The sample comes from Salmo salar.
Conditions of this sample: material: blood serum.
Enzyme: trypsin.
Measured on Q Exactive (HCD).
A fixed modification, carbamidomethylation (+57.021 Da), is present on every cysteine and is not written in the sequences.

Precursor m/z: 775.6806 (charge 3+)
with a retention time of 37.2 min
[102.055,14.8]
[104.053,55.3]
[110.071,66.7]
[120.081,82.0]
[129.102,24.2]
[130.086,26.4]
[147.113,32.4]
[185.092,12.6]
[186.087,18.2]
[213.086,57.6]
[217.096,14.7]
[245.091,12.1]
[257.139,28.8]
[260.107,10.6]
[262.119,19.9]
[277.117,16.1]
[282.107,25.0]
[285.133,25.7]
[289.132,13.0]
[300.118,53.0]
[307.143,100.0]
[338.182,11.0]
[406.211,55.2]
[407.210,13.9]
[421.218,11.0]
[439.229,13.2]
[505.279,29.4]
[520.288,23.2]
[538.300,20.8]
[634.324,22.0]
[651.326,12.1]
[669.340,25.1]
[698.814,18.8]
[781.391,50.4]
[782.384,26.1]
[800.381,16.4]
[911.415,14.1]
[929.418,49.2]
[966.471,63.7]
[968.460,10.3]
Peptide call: ISHTVMMEPDSMGQFEVVCK - very strong, 99%
Modified residues: only the fixed ones | Error: -4.7 ppm | Matched intensity: 87% | Bond coverage: 13 of 19 | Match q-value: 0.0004 | From protein: ferroxidase (cp, A0A1S3KL83) | Measured neutral mass: 2324.020 Da | Specificity: one end was not made by the enzyme | Stretches of unproven order: I1-H3, P9-M12, G13-Q14
Peaks accounted for: 307.14: y2, 120.08: imm(F), 110.07: imm(H), 966.47: y8, 213.09: PD internal, 104.05: imm(M), 406.21: y3, 300.12: PDS internal, 781.39: y6, 929.42: b8, 147.11: y1, 505.28: y4, 130.09: y1-NH3, 669.34: b6, 282.11: PDS-H2O internal, 129.10: y1-H2O, 520.29: b5-H2O, 634.32: y5, 538.30: b5, 698.81: y12++, 186.09: GQ internal, 800.38: b7, 277.12: FE internal, 102.06: imm(E), 911.42: b8-H2O, 439.23: b4, 289.13: y2-H2O, 185.09: PD-CO internal, 651.33: b6-H2O, 421.22: b4-H2O, 338.18: b3, 260.11: VC internal